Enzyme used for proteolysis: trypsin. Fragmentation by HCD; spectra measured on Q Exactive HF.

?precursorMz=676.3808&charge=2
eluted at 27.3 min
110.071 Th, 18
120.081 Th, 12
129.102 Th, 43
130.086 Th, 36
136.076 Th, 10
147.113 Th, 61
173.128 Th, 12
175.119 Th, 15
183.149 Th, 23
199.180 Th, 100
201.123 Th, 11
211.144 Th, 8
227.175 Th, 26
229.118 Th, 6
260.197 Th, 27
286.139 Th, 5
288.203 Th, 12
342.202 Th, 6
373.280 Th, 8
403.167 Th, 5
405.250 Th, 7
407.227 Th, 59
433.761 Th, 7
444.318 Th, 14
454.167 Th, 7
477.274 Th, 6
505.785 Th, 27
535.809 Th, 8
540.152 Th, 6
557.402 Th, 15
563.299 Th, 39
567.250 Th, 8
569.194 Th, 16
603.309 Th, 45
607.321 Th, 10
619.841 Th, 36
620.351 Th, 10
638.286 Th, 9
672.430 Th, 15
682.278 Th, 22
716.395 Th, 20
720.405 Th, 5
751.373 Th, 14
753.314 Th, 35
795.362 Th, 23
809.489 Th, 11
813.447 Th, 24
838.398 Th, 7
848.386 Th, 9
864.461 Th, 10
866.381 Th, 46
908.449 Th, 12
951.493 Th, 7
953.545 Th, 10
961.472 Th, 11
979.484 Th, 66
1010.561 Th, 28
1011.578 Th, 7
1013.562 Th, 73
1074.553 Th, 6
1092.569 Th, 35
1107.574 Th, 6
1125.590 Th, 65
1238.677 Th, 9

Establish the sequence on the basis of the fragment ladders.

Precursor m/z 676.3808, charge 2+, neutral mass 1350.747 Da.

Series: y; read from: C-terminus; start: water plus a proton (19.018):
y1 147.113: +128.095 = K
y2 260.197: +113.084 = L/I
y3 373.280: +113.083 = L/I
y4 444.318: +71.038 = A
y5 557.402: +113.084 = L/I
y6 672.430: +115.028 = D
y7 809.489: +137.059 = H
y9 953.545: +144.056 = maybe G + S; order not shown
y10 1010.561: +57.016 = G
y11 1125.590: +115.029 = D
y12 1238.677: +113.087 = L/I
Last y ion to MH+: 113.08 = L/I

b series, N-terminal residue first, counted from a proton (1.007):
b2 227.175: +226.168 = perhaps L/I + L/I
b3 342.202: +115.027 = D
b ion 795.362: +453.160 = an unread stretch
b ion 908.449: +113.087 = L/I
b ion 979.484: +71.035 = A
b ion 1092.569: +113.085 = L/I
Taking water and the last b ion from MH+ leaves 241.17 = maybe K + L/I; order not shown

Partial sequence: LLDG(144.056 Da)HDLALLK. Each L may be isoleucine.

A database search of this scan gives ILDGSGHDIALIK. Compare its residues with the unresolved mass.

SG weighs 144.053, for the gap of 144.056.
Peptide mass: 1350.751 Da (calculated).

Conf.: 99%
Fragment ions: imm. H at 110.071, y1-H2O at 129.102, y1-NH3 at 130.086, y1 at 147.113, a2 at 199.180, int LD-CO at 201.123, b2 at 227.175, int LD at 229.118, y2 at 260.197, int LDG at 286.139, b3 at 342.202, y3 at 373.280, y7^2+ at 405.250, y8^2+ at 433.761, y4 at 444.318, y9^2+ at 477.274, y10^2+ at 505.785, y5 at 557.402, y11^2+ at 563.299, y12^2+ at 619.841, y6 at 672.430, b8 at 795.362, y7 at 809.489, b9 at 908.449, a10 at 951.493, y9 at 953.545, b10-H2O at 961.472, b10 at 979.484, y10 at 1010.561, b11-H2O at 1074.553, b11 at 1092.569, y11-H2O at 1107.574, y11 at 1125.590, y12 at 1238.677